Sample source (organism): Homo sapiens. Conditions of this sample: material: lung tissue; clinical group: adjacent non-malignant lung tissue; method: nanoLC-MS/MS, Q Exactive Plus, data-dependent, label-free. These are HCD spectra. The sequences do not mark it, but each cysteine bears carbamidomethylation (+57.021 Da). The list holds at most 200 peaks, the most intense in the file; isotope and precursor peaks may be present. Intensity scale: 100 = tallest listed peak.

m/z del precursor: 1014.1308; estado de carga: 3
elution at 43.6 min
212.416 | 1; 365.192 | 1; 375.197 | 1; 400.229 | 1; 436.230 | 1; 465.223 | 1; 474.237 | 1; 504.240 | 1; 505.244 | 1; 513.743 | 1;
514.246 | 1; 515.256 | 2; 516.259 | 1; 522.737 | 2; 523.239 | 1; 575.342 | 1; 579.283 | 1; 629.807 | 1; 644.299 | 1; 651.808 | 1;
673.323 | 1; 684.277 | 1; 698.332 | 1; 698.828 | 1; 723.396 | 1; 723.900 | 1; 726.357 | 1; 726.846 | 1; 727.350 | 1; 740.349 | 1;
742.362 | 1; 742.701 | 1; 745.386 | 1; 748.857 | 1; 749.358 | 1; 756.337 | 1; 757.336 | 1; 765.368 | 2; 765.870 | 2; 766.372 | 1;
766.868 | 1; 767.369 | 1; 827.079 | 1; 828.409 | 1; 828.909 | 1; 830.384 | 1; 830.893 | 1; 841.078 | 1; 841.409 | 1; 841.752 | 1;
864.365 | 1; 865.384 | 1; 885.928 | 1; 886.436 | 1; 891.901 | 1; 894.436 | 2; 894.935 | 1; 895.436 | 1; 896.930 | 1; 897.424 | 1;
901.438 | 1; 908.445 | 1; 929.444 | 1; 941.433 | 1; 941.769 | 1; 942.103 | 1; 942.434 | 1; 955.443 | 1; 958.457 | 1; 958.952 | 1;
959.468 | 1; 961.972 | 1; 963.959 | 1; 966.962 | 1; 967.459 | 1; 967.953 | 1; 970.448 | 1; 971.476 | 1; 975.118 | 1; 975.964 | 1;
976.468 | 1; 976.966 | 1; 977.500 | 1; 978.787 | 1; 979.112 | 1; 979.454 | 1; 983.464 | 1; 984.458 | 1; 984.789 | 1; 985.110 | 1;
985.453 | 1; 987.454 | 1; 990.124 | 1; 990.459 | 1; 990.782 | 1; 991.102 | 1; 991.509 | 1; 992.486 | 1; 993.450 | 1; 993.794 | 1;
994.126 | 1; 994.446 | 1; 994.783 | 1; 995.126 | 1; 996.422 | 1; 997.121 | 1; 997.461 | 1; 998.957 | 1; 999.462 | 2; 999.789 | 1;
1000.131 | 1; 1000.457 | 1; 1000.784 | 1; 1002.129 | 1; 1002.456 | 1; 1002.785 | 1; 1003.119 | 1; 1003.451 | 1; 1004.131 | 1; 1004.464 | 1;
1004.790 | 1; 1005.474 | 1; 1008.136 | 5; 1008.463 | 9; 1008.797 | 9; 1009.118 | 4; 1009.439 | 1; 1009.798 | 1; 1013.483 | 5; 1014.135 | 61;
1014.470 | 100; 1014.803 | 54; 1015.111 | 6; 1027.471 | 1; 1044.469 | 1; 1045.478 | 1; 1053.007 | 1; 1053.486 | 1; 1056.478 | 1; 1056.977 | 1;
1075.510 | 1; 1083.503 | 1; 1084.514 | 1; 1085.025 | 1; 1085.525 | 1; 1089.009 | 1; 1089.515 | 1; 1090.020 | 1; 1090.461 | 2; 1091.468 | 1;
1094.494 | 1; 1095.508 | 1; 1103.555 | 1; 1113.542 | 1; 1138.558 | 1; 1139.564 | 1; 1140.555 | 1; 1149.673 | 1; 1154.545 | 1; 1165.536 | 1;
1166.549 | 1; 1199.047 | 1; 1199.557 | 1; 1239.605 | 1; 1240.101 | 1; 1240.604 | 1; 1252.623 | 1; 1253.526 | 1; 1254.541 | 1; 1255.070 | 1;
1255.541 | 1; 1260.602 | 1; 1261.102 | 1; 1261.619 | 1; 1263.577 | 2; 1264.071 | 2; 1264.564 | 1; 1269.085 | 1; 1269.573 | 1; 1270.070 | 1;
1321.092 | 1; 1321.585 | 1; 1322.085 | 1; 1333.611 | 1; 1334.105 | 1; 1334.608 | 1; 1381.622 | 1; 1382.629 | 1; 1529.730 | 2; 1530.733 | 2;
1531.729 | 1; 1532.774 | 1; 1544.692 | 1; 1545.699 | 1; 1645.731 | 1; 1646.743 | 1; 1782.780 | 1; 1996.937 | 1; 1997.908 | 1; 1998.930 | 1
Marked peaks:
ion	m/z
y3 +REA	375.197
y4 +E	504.240
y8	864.365
y10 +PE	1090.461
y11 +Y	1253.526
y12 +K	1381.622
y13 +Y	1544.692
y14 +T	1645.731
y15 +H	1782.780
y15(2+)	891.901
y17 +IT	1996.937
y17(2+)	998.957
y18(2+) +D	1056.478
y20(2+) +RE	1199.047
y21(2+) +E	1263.577
y22(2+) +D	1321.092
b4	400.229
b5 +D	515.256
b6 +E	644.299
b8 +RE	929.444
b8(2+)	465.223
b9 +D	1044.469
b9(2+)	522.737
b10(2+) +I	579.283
b11(2+) +T	629.807
b12(2+) +H	698.332
b13(2+) +T	748.857
b14(2+) +Y	830.384
b15(2+) +K	894.436
b16(2+) +Y	975.964
b18(2+) +PE	1089.009
b22(2+)	1269.085
b23(2+) +E	1333.611
y17-NH3(2+)	990.459
y21-NH3(2+)	1255.070
b11-H2O	1240.604
b13-NH3(2+)	740.349
b15-NH3(2+)	885.928
b16-H2O(2+)	966.962
b16-NH3(2+)	967.459
precursor-H2O(3+)	1008.136
precursor(3+)	1014.135
y4 iso1	505.244
b5 iso1	516.259
b9(2+) iso1	523.239
b12(2+) iso1	698.828
b13(2+) iso1	749.358
b14(2+) iso1	830.893
b15-NH3(2+) iso1	886.436
b15(2+) iso1	894.935
b15(2+) iso2	895.436
b16-NH3(2+) iso1	967.953
b16(2+) iso1	976.468
b16(2+) iso2	976.966
precursor-H2O(3+) iso1	1008.463
precursor-H2O(3+) iso2	1008.797
precursor(3+) iso1	1014.470
precursor(3+) iso2	1014.803
b9 iso1	1045.478
y18(2+) iso1	1056.977
b18(2+) iso1	1089.515
b18(2+) iso2	1090.020
y10 iso1	1091.468
y20(2+) iso1	1199.557
y21(2+) iso1	1264.071
y21(2+) iso2	1264.564
y22(2+) iso1	1321.585
y22(2+) iso2	1322.085
b23(2+) iso1	1334.105
b23(2+) iso2	1334.608
y12 iso1	1382.629
y13 iso1	1545.699
y14 iso1	1646.743
Likeliest peptide: SVGRDEREDITHTYKYPEGSSEEREA
Match probability: 0.99
PTMs: none
Chemical formula: C126H194N38O50
Explained intensity: 81%
Protein's organism: Homo sapiens
Residues whose order the peaks leave open: S1-R4, R7-E8, P17-E18, G19-E22, R24-A26